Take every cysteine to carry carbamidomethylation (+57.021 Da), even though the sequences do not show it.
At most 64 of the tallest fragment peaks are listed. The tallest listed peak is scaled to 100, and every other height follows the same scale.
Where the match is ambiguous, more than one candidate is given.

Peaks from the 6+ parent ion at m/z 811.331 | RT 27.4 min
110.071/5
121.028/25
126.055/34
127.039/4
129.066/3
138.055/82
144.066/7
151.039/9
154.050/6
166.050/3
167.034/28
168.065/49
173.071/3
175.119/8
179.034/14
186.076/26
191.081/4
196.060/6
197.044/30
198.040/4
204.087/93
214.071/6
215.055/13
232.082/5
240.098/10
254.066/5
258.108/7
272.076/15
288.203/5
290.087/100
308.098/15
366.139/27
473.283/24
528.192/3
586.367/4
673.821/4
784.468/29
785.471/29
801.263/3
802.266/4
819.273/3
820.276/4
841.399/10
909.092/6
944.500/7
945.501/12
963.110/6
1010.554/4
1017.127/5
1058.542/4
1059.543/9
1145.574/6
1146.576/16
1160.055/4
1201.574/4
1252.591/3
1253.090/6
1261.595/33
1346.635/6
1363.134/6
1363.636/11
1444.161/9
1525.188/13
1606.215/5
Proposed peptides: not identified

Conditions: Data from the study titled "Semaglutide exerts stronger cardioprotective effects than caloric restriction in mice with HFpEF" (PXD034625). Sample: Mus musculus. Peptides were generated by digestion with trypsin. MS2 fragmentation method: HCD.